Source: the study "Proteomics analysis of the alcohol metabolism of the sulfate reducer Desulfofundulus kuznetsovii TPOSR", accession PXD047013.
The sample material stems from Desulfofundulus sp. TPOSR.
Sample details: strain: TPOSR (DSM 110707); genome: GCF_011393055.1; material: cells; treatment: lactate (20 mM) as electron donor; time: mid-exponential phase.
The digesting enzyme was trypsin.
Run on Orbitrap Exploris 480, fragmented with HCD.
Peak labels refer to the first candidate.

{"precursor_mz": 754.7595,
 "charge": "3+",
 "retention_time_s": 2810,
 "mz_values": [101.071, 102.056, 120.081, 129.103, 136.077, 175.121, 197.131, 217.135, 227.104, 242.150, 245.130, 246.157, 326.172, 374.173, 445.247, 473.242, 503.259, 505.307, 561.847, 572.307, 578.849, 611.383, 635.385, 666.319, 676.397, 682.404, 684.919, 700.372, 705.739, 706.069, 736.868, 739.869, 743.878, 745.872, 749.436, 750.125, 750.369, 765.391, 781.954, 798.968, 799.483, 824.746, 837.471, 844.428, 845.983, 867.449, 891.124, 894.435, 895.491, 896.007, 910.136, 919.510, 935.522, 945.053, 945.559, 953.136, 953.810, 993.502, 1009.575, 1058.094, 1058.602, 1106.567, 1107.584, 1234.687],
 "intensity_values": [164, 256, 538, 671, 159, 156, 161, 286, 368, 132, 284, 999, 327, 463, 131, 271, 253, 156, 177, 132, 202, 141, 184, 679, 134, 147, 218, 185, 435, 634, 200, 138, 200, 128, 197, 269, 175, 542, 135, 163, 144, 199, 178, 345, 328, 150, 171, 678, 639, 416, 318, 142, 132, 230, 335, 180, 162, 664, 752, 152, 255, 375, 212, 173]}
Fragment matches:
175.121  y1 +R
246.157  y2 +A
503.259  y5 +AAD
666.319  y6 +Y
765.391  y7 +V
894.435  y8 +E
845.983  y15^2
945.053  y17^2 +VV
1009.575  y18^2 +E
1058.094  y19^2 +P
705.739  y19^3
245.130  b2 +FP
374.173  b3 +E
473.242  b4 +V
572.307  b5 +V
684.919  b12^2
749.436  b13^2 +E
798.968  b14^2 +V
837.471  y15-NH3^2
676.397  b12-NH3^2
217.135  a2
445.247  a4
227.104  PE internal
326.172  PEV internal
102.056  Imm-E
120.081  Imm-F
136.077  Imm-Y
706.069  y19^3 13C
945.559  y17^2 13C
1058.602  y19^2 13C
Likeliest peptide: FPEVVNTVKKIIEVYAADAR, 0.99
Elemental formula: C104H168N26O30
Monoisotopic mass: 2261.2420 Da
Error: +6.5 ppm
Explained intensity: 57%
Cleavages seen: 11 of 19
From protein: Dissimilatory-type sulfite reductase subunit beta (dsrB, A0A6N7IRC3)
Observed mass: 2261.257 Da
Residues the ladder does not order: N6-I12, A16-D18